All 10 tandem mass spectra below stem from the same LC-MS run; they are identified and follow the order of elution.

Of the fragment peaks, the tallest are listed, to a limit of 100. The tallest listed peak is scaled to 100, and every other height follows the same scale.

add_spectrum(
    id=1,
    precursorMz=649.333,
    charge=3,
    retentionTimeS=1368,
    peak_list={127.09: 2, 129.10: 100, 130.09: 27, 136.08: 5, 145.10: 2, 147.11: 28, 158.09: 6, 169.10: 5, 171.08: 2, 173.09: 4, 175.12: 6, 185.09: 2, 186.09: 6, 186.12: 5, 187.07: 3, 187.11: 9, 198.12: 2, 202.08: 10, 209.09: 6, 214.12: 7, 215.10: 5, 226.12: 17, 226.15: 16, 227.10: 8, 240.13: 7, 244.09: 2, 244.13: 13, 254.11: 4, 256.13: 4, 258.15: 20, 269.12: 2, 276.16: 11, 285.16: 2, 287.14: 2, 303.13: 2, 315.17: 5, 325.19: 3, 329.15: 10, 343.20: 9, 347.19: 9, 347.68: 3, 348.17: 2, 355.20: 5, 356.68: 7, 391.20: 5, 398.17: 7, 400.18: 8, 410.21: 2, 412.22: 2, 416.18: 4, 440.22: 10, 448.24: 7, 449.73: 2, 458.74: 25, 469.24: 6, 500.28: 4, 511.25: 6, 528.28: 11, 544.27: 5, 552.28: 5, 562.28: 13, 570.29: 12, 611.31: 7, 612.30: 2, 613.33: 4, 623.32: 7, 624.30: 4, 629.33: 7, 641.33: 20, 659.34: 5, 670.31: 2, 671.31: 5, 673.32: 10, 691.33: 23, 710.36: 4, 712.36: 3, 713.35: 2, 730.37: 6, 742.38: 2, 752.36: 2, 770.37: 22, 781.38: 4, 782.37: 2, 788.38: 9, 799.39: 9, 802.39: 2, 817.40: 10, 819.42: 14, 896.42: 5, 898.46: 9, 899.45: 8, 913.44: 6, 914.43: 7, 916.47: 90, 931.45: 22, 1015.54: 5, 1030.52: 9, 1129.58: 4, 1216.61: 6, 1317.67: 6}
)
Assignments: 129.10 y1-H2O, 130.09 y1-NH3, 145.10 AT-CO internal, 147.11 y1, 158.09 NA-CO internal, 173.09 AT internal, 186.09 NA internal, 186.12 VN-CO internal, 187.11 DV-CO internal, 202.08 SN internal, 214.12 VN internal, 215.10 DV internal, 226.12 b2-H2O, 226.15 PK internal, 227.10 b2-NH3, 244.09 EN internal, 244.13 b2, 256.13 b5-NH3^2, 258.15 y2-H2O, 269.12 NAT-H2O internal, 276.16 y2, 285.16 VNA internal, 287.14 NAT internal, 303.13 TSN internal, 315.17 b6^2, 325.19 b3-H2O, 329.15 DVN internal, 343.20 b3, 347.19 y3, 355.20 PKE internal, 356.68 b7-H2O^2, 400.18 DVNA internal, 410.21 y7^2, 416.18 ENTA internal, 440.22 b4-NH3, 448.24 y4, 449.73 y8-H2O^2, 458.74 y8^2, 469.24 PKEN internal, 500.28 a5, 511.25 b5-NH3, 528.28 b5, 544.27 y5-H2O, 562.28 y5, 570.29 PKENT internal, 611.31 b6-H2O, 612.30 b6-NH3, 629.33 b6, 641.33 PKENTA internal, 659.34 y12^2, 673.32 y6-H2O, 691.33 y6, 712.36 b7-H2O, 713.35 b7-NH3, 730.37 b7, 799.39 b8-H2O, 802.39 y15^2, 817.40 b8, 819.42 y7, 898.46 y8-H2O, 899.45 y8-NH3, 913.44 b9-H2O, 914.43 b9-NH3, 916.47 y8, 931.45 b9, 1015.54 y9, 1030.52 b10, 1129.58 y10, 1216.61 y11, 1317.67 y12
Match: KDVNATTSNVPKENTAEK (high)
Monoisotopic mass: 1944.9752 Da | Protein: LysM domain protein (TDE_2281, Q73KD7) | Observed mass: 1944.977 Da

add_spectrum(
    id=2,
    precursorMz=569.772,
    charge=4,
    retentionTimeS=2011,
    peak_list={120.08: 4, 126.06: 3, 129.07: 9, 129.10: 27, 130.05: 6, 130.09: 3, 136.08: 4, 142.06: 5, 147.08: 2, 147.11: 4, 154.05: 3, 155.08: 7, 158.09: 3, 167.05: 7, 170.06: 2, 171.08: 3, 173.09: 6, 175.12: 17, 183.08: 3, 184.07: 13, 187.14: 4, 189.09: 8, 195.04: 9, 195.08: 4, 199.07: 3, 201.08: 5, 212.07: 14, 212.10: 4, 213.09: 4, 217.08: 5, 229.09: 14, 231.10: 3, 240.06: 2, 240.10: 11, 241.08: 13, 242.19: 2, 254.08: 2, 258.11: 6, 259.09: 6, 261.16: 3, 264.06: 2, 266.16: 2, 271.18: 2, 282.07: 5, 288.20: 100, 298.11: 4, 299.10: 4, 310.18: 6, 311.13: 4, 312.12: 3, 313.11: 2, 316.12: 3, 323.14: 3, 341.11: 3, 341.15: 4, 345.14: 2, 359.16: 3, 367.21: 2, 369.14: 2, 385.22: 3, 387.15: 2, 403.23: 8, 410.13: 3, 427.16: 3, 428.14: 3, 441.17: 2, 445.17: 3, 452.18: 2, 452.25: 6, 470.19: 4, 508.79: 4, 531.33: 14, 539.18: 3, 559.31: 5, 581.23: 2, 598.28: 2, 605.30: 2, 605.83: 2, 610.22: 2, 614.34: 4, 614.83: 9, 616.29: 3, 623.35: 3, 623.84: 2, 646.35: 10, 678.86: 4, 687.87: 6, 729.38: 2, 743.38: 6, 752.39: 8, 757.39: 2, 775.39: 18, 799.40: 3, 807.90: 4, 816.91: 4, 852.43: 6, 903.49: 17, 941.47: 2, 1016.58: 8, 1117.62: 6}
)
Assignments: 158.09 y1-NH3, 175.12 y1, 189.09 SE-CO internal, 199.07 SE-H2O internal, 212.07 b2-NH3, 217.08 SE internal, 229.09 b2, 231.10 EE-CO internal, 240.10 EQ-H2O internal, 241.08 EE-H2O internal, 242.19 LK internal, 258.11 EQ internal, 259.09 EE internal, 266.16 y4^2, 271.18 y2-NH3, 288.20 y2, 298.11 b3-H2O, 299.10 b3-NH3, 316.12 b3, 341.15 EQT-H2O internal, 345.14 SEQ internal, 359.16 EQT internal, 369.14 EEQ-H2O internal, 385.22 y3-H2O, 387.15 EEQ internal, 403.23 y3, 427.16 b4-H2O, 428.14 b4-NH3, 445.17 b4, 452.25 y7^2, 508.79 y8^2, 531.33 y4, 559.31 y9^2, 614.34 y10-H2O^2, 614.83 y10-NH3^2, 623.35 y10^2, 646.35 y5, 678.86 y11-H2O^2, 687.87 y11^2, 743.38 y12-H2O^2, 752.39 y12^2, 757.39 y6-H2O, 775.39 y6, 807.90 y13-H2O^2, 816.91 y13^2, 852.43 y14^2, 903.49 y7, 1016.58 y8, 1117.62 y9
Match: NNSEQAEEEQTLKEDKDLR (high)
Monoisotopic mass: 2275.0564 Da | Protein: RNA-binding protein KhpB (khpB, Q73JM2) | Observed mass: 2275.059 Da

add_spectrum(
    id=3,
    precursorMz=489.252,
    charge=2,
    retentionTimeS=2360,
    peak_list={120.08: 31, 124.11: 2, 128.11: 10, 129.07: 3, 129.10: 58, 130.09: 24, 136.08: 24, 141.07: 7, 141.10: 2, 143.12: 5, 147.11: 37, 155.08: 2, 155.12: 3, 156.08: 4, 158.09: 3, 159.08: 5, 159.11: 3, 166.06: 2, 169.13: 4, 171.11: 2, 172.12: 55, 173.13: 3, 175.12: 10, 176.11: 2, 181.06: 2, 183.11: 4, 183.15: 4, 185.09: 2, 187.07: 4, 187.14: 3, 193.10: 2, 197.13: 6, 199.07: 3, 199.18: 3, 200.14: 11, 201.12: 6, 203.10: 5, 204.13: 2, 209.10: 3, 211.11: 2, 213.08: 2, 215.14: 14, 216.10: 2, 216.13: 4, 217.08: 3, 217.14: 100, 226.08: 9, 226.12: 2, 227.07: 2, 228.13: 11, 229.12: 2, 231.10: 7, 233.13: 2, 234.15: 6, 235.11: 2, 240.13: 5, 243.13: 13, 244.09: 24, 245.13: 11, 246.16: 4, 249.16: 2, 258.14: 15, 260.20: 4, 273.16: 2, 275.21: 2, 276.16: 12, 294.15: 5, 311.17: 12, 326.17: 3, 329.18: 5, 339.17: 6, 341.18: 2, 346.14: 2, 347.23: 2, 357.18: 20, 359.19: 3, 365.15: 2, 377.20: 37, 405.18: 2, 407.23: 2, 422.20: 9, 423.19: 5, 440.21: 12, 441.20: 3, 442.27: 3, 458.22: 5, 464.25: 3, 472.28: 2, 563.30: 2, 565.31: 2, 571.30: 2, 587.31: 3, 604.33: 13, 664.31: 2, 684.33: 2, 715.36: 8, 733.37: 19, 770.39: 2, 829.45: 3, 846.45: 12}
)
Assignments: 129.10 y1-H2O, 130.09 y1-NH3, 147.11 y1, 217.14 a2, 245.13 b2, 258.14 y2-H2O, 276.16 y2, 311.17 NIT-H2O internal, 329.18 NIT internal, 339.17 LEN-H2O internal, 357.18 LEN internal, 359.19 y3-H2O, 377.20 y3, 458.22 ENIT internal, 472.28 y4-H2O, 587.31 y5-NH3, 604.33 y5, 684.33 b6-H2O, 715.36 y6-H2O, 733.37 y6, 846.45 y7
Match: MLENITEK (high)
Monoisotopic mass: 976.4899 Da | Protein: Signal recognition particle protein (ffh, Q73KX8) | Observed mass: 976.489 Da

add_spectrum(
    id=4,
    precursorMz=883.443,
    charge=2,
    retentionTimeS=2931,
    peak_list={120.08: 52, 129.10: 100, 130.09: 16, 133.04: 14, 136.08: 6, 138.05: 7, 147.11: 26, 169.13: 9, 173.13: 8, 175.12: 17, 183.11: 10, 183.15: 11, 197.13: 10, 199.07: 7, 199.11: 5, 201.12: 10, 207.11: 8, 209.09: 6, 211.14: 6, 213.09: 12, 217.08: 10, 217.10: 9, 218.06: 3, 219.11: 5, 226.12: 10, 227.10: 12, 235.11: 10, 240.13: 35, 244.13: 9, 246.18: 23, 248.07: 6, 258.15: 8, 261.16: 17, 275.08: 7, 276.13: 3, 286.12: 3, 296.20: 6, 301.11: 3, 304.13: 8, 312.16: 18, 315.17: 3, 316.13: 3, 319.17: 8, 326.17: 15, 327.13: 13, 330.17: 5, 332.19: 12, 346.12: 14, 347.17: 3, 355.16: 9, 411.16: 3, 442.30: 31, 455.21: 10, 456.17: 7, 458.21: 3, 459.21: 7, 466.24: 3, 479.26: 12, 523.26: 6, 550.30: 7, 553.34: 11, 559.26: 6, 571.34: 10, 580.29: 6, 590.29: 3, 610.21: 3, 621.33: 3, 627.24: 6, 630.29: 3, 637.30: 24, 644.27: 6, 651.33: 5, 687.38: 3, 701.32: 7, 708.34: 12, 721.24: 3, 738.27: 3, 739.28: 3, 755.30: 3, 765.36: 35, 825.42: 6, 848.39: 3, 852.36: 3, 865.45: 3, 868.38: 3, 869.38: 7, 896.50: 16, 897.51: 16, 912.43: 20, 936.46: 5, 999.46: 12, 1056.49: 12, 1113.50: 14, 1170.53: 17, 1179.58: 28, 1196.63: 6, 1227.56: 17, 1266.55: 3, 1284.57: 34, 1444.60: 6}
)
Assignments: 120.08 Imm-F, 129.10 y1-H2O, 130.09 y1-NH3, 147.11 y1, 173.13 a2, 183.11 b2-H2O, 201.12 b2, 244.13 y2-NH3, 261.16 y2, 276.13 GFA internal, 312.16 b3-H2O, 315.17 y3-NH3, 330.17 b3, 332.19 y3, 346.12 SEE internal, 347.17 GFAA internal, 355.16 PEQ internal, 459.21 b4, 479.26 y4, 550.30 y5, 590.29 y11^2, 621.33 y6, 630.29 PEQGFA internal, 825.42 y8, 936.46 y9-NH3, 1179.58 y11
Match: ISEEKPEQGFAAFANK (high)
Monoisotopic mass: 1764.8683 Da | Protein: ATP-dependent RNA helicase, DEAD/DEAH box family (TDE_2109, Q73KV8) | Observed mass: 1764.871 Da

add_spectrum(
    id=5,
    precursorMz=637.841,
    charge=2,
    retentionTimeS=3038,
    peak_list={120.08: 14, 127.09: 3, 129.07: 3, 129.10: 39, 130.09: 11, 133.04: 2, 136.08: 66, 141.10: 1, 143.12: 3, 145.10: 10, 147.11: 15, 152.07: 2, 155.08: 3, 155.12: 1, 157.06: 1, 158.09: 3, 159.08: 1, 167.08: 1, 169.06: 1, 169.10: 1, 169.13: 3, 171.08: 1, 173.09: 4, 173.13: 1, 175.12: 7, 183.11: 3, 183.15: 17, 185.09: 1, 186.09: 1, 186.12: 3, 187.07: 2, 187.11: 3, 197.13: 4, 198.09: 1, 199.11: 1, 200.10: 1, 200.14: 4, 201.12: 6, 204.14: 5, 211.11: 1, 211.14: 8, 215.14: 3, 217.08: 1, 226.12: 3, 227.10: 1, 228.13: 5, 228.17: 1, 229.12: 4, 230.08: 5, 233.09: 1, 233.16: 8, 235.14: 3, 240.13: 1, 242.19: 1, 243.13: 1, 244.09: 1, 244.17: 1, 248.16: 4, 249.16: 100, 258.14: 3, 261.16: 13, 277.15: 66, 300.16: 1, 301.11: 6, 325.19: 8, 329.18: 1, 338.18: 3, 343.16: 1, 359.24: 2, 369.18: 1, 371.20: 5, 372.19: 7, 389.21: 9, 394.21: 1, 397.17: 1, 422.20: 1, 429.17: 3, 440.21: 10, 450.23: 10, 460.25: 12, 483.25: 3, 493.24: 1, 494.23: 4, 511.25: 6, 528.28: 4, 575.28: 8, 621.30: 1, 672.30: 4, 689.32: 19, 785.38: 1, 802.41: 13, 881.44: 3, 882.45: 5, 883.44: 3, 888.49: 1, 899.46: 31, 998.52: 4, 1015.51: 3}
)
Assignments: 129.10 y1-H2O, 130.09 y1-NH3, 136.08 Imm-Y, 147.11 y1, 158.09 QG-CO internal, 159.08 DA-CO internal, 169.13 VP-CO internal, 183.15 PL-CO internal, 186.09 QG internal, 186.12 y2-H2O, 187.07 DA internal, 187.11 y2-NH3, 197.13 VP internal, 200.10 AQ internal, 200.14 LN-CO internal, 204.14 y2, 211.14 PL internal, 228.13 LN internal, 230.08 ND internal, 249.16 a2, 261.16 y3, 277.15 b2, 301.11 NDA internal, 325.19 PLN internal, 343.16 LND internal, 371.20 y4-H2O, 372.19 y4-NH3, 389.21 y4, 429.17 NDAQ internal, 440.21 PLND internal, 450.23 y9^2, 460.25 y5, 511.25 PLNDA internal, 575.28 y6, 672.30 y7-NH3, 689.32 y7, 785.38 y8-NH3, 802.41 y8, 899.46 y9, 998.52 y10
Match: IYVPLNDAQGGK (high)
Monoisotopic mass: 1273.6667 Da | Protein: Lipoprotein, putative (TDE_2540, Q73JX3) | Observed mass: 1273.667 Da

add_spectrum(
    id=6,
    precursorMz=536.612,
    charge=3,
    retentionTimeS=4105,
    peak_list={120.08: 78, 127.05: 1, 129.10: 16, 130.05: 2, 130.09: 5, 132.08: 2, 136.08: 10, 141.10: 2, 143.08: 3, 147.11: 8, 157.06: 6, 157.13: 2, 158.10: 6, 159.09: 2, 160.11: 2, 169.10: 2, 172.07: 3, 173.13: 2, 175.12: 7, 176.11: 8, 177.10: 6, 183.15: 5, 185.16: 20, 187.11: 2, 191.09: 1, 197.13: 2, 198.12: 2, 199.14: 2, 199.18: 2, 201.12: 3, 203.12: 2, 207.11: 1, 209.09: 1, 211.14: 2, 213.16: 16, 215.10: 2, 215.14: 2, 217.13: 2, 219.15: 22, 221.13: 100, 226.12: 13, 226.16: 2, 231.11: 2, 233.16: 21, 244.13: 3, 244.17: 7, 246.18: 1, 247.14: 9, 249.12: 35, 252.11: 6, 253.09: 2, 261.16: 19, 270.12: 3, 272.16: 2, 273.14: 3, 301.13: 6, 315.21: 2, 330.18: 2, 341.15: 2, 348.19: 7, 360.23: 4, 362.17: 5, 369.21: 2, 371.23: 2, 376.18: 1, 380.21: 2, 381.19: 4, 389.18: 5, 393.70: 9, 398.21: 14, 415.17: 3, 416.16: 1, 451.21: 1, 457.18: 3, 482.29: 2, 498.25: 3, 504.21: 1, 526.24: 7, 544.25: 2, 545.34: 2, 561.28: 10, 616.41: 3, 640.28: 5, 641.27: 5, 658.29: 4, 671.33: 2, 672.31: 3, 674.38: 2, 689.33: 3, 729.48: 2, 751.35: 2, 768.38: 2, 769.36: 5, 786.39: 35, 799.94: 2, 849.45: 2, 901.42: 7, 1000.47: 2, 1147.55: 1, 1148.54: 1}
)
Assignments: 120.08 Imm-F, 129.10 y1-H2O, 130.09 y1-NH3, 136.08 Imm-Y, 147.11 y1, 185.16 VL-CO internal, 187.11 VD-CO internal, 198.12 PQ-CO internal, 213.16 VL internal, 215.10 VD internal, 219.15 FV-CO internal, 221.13 a2, 226.12 PQ internal, 231.11 b2-H2O, 244.13 y2-NH3, 247.14 FV internal, 249.12 b2, 252.11 HN internal, 261.16 y2, 273.14 YH-CO internal, 301.13 YH internal, 330.18 b3-H2O, 341.15 DPQ internal, 348.19 b3, 360.23 FVL internal, 362.17 FVD internal, 380.21 y3-H2O, 381.19 y3-NH3, 389.18 PQY internal, 393.70 y6^2, 398.21 y3, 415.17 YHN internal, 451.21 y7^2, 504.21 DPQY internal, 526.24 PQYH internal, 544.25 y4-NH3, 561.28 y4, 640.28 PQYHN internal, 672.31 y5-NH3, 689.33 y5, 769.36 y6-NH3, 786.39 y6, 901.42 y7, 1147.55 y9
Match: TFVLFVDPQYHNK (high)
Monoisotopic mass: 1606.8144 Da | Protein: N-acetyltransferase domain-containing protein (TDE_1481, Q73MM7) | Observed mass: 1606.814 Da

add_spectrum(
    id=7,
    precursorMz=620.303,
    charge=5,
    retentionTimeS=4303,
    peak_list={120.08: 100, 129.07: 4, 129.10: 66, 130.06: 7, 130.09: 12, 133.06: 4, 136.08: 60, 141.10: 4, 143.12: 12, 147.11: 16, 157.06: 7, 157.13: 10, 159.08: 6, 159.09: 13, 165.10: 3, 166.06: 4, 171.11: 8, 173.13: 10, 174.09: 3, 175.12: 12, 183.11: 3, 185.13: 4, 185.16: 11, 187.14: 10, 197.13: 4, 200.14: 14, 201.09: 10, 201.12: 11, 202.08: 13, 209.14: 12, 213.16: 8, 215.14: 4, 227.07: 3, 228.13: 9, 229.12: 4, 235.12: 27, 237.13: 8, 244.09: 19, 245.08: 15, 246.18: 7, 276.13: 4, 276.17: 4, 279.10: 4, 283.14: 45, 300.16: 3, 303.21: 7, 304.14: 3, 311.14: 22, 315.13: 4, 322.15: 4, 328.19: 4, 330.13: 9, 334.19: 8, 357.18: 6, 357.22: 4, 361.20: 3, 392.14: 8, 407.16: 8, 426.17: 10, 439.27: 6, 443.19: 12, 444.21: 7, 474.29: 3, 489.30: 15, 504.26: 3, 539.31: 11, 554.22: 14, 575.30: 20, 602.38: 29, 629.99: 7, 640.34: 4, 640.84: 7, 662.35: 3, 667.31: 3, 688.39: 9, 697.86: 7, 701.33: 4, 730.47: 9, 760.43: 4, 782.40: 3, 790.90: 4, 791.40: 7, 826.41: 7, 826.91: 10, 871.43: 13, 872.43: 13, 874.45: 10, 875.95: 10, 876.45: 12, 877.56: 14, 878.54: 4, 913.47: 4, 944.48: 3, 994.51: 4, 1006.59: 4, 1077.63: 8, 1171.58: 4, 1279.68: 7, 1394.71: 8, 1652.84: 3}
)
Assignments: 120.08 Imm-F, 129.10 y1-H2O, 130.09 y1-NH3, 136.08 Imm-Y, 143.12 VA-CO internal, 147.11 y1, 159.08 SA internal, 159.09 Imm-W, 171.11 VA internal, 173.13 LS-CO internal, 174.09 SN-CO internal, 183.11 LS-H2O internal, 201.09 AE internal, 201.12 LS internal, 202.08 SN internal, 209.14 HV-CO internal, 235.12 PH internal, 237.13 HV internal, 244.09 DQ internal, 276.17 FK internal, 279.10 YD internal, 283.14 a2, 303.21 y2, 304.14 SPH-H2O internal, 311.14 b2, 322.15 SPH internal, 334.19 PHV internal, 357.18 DQL internal, 407.16 YDQ internal, 426.17 b3, 439.27 y6^2, 444.21 DQLS internal, 489.30 y3, 539.31 y8^2, 554.22 b4, 602.38 y4, 629.99 y15^3, 640.34 y10^2, 662.35 y16^3, 667.31 b5, 697.86 y11^2, 730.47 y5, 790.90 y12^2, 826.41 y13^2, 826.91 y13^2 13C, 875.95 y14^2, 876.45 y14^2 13C, 944.48 y15^2, 1006.59 y7, 1077.63 y8, 1279.68 y10, 1394.71 y11
Match: FYDQLSNSASPHVAWDSDAEFKLWRK (high)
Monoisotopic mass: 3096.4730 Da | Protein: Major outer sheath protein (TDE_0405, F7IWF6) | Observed mass: 3096.479 Da
Another precursor seems to contribute: IEGHTYLGIDAIAEEVK, 3+, precursor 619.99. Ions: 246.18 y2, 300.16 b3, 575.30 y5, 688.39 y6, 701.33 b6, 871.43 b8, 874.45 y8

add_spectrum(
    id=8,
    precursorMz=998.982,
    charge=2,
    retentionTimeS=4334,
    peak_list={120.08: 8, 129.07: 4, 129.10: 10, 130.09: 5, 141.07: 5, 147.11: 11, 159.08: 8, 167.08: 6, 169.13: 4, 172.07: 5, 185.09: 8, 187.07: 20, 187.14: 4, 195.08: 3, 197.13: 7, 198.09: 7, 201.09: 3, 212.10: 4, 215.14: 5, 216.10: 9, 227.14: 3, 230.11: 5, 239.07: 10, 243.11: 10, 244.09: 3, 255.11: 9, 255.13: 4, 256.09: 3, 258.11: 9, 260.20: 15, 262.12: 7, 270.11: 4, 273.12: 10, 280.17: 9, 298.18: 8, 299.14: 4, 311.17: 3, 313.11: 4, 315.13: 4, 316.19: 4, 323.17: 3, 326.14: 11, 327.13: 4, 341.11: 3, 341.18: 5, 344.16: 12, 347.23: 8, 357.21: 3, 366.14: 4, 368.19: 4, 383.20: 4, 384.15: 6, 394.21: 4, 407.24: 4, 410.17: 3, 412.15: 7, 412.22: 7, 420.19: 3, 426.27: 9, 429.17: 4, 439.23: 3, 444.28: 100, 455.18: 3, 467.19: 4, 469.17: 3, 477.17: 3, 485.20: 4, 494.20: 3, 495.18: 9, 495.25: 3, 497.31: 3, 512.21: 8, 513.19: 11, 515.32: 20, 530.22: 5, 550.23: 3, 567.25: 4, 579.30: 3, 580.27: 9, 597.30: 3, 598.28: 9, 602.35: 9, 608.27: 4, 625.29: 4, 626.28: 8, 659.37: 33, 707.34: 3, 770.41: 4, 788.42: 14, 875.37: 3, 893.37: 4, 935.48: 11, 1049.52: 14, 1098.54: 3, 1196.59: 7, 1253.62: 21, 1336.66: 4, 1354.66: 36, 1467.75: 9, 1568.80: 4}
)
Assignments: 120.08 Imm-F, 129.07 AG internal, 129.10 y1-H2O, 130.09 y1-NH3, 147.11 y1, 159.08 a2, 167.08 PS-H2O internal, 172.07 GN internal, 185.09 PS internal, 187.07 b2, 187.14 TI-CO internal, 197.13 TI-H2O internal, 198.09 NT-H2O internal, 201.09 EA internal, 215.14 TI internal, 216.10 NT internal, 230.11 a3, 243.11 AGN internal, 255.11 GNT-H2O internal, 258.11 b3, 260.20 y2, 262.12 FN internal, 273.12 GNT internal, 280.17 PSL-H2O internal, 298.18 PSL internal, 315.13 b4, 316.19 TIT internal, 344.16 AGNT internal, 347.23 y3, 412.15 b5-NH3, 420.19 TGFN internal, 426.27 y4-H2O, 429.17 b5, 444.28 y4, 497.31 y5-H2O, 512.21 b6-H2O, 513.19 b6-NH3, 515.32 y5, 530.22 b6, 602.35 y6, 625.29 b7-H2O, 626.28 b7-NH3, 659.37 y7, 770.41 y8-H2O, 788.42 y8, 935.48 y9, 1049.52 y10, 1196.59 y11, 1253.62 y12, 1336.66 y13-H2O, 1354.66 y13, 1467.75 y14, 1568.80 y15
Match: GEAGNTITGFNFEGSAPSLK (high)
Monoisotopic mass: 1995.9538 Da | Protein: Uncharacterized protein (TDE_2708, Q73J68) | Observed mass: 1995.949 Da

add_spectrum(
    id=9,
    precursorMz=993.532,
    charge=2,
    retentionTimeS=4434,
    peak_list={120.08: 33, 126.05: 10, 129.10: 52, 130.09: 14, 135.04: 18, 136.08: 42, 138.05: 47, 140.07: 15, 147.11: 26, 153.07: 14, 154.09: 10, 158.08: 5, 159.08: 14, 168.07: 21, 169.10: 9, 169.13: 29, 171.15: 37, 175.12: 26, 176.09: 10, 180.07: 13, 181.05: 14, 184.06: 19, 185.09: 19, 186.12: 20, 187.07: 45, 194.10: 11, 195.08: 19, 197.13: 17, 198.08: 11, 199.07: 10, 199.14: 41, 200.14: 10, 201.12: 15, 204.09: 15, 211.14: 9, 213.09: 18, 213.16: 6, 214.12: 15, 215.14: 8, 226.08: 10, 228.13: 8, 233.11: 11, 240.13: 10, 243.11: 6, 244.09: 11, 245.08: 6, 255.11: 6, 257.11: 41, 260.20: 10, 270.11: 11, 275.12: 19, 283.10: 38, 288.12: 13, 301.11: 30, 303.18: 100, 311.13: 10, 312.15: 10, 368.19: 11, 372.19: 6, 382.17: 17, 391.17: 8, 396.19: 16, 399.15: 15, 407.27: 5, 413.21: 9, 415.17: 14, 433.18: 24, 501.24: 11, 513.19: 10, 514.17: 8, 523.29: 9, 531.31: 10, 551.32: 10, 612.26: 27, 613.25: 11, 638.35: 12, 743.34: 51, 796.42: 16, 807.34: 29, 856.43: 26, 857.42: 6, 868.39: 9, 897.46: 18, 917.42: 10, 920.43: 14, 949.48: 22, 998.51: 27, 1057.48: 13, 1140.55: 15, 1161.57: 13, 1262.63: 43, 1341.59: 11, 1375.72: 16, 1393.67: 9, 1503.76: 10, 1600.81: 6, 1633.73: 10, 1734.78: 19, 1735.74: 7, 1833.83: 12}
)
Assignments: 120.08 Imm-F, 129.10 y1-H2O, 130.09 y1-NH3, 136.08 Imm-Y, 147.11 y1, 171.15 a2, 199.14 b2, 243.11 NGA internal, 260.20 y2, 407.27 y3, 523.29 b6-NH3, 551.32 y5, 638.35 y6, 796.42 y8, 897.46 y9, 998.51 y10, 1161.57 y11, 1262.63 y12, 1375.72 y13, 1503.76 y15
Match: VVLGNGAITYTTGTSGSFLK (high)
Monoisotopic mass: 1985.0470 Da | Protein: Leucine Rich Repeat domain protein (TDE_1660, Q73M50) | Observed mass: 1985.049 Da

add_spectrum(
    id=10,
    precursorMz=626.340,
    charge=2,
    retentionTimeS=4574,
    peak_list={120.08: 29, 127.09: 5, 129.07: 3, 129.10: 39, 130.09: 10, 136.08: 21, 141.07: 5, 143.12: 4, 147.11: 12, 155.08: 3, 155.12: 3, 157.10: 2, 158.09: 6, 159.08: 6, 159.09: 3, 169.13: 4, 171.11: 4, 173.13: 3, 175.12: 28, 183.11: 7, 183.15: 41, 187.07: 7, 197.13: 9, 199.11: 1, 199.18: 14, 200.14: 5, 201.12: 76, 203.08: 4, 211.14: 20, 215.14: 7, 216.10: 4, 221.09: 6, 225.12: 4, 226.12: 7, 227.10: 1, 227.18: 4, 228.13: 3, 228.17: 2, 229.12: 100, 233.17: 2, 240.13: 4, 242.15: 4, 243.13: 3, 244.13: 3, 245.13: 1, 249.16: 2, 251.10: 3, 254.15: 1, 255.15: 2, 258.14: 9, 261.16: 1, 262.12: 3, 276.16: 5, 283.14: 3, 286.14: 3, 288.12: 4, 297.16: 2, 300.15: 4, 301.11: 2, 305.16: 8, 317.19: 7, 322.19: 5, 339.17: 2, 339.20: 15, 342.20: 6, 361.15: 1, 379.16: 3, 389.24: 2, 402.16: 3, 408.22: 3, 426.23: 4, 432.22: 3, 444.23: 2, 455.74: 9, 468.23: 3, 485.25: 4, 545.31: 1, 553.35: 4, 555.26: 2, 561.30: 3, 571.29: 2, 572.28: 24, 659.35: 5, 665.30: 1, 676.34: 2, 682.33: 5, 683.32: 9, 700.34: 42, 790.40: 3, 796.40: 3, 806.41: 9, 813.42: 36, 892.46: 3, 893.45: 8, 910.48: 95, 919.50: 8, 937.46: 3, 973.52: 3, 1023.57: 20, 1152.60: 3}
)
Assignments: 120.08 Imm-F, 136.08 Imm-Y, 158.09 y1-NH3, 175.12 y1, 183.15 LP-CO internal, 201.12 a2, 211.14 LP internal, 215.14 EL-CO internal, 216.10 QS internal, 225.12 EL-H2O internal, 229.12 b2, 242.15 LQ internal, 243.13 EL internal, 251.10 SY internal, 305.16 y2-NH3, 322.19 y2, 339.20 PLQ internal, 342.20 b3, 361.15 QSY-H2O internal, 379.16 QSY internal, 426.23 PLQS internal, 455.74 y7^2, 468.23 y3-NH3, 485.25 y3, 572.28 y4, 682.33 y5-H2O, 683.32 y5-NH3, 700.34 y5, 796.40 y6-NH3, 813.42 y6, 892.46 y7-H2O, 893.45 y7-NH3, 910.48 y7, 1023.57 y8, 1152.60 y9
Match: VELPLQSYFR (high)
Monoisotopic mass: 1250.6659 Da | Protein: FeS assembly protein SufB (sufB, Q73PX8) | Observed mass: 1250.665 Da
Another precursor seems to contribute: YGILFNIDAAR, 2+, precursor 626.84. Ions: 221.09 b2, 317.19 y3, 432.22 y4, 545.31 y5, 659.35 y6, 806.41 y7, 919.50 y8

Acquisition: Organism: Treponema denticola ATCC 35405. The sample: strain: ATCC 35405. Protease used: trypsin. Spectrometer: Q Exactive.